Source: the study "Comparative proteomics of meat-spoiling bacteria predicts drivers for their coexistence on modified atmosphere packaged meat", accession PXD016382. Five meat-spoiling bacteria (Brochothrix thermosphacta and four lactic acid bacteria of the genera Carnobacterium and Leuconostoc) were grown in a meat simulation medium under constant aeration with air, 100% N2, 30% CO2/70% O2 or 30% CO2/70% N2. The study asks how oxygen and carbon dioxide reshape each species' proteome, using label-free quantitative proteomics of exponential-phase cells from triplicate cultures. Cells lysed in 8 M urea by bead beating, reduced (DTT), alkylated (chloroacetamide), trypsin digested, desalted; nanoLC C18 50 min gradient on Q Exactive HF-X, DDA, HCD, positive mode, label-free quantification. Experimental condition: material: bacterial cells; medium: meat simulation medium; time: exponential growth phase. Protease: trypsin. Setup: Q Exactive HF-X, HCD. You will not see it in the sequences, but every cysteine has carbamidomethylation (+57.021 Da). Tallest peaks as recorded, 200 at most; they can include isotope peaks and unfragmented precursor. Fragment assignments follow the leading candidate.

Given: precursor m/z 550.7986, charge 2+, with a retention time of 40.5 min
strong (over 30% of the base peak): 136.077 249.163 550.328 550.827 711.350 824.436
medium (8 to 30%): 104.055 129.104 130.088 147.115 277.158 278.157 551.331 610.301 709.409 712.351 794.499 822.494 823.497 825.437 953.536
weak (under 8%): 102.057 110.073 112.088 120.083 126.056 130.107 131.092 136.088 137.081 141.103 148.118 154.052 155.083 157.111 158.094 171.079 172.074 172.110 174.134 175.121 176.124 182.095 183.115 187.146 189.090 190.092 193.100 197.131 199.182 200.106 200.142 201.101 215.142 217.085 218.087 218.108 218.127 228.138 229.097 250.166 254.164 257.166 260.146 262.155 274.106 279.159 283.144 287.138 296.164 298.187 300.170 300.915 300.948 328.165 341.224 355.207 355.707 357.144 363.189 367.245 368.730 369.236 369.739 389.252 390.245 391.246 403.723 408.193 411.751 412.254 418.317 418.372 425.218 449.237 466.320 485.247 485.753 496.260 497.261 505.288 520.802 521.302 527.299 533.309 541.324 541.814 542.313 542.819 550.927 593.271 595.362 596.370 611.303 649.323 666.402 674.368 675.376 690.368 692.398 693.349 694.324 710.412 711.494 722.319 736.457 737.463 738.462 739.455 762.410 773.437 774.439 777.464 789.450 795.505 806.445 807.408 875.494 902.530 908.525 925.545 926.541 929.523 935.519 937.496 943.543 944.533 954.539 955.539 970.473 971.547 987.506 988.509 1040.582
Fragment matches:
112.09 → imm. R-NH3
136.08 → imm. Y
137.08 → imm. Y 13C
157.11 → y1-H2O+
158.09 → y1-NH3+
175.12 → y1+
176.12 → y1+ 13C
187.15 → int(IT-CO)
197.13 → int(IT-H2O)
215.14 → int(IT)
249.16 → a2+
250.17 → a2+ 13C
262.16 → y2+
277.16 → b2+
287.14 → int(TNA)
390.25 → b3+
408.19 → y3-NH3+
425.22 → y3+
485.25 → y8-H2O++
485.75 → y8-H2O++ 13C
496.26 → y4+
497.26 → y4+ 13C
593.27 → y5-NH3+
610.30 → y5+
611.30 → y5+ 13C
694.32 → y6-NH3+
711.35 → y6+
712.35 → y6+ 13C
807.41 → y7-NH3+
824.44 → y7+
825.44 → y7+ 13C
970.47 → y8-NH3+
987.51 → y8+
988.51 → y8+ 13C
Candidate: LYITNAYSR
Estimated probability: 99%
Formula: C50H77N13O15; Theoretical neutral mass: 1099.5662 Da; Precursor error: +14.9 ppm; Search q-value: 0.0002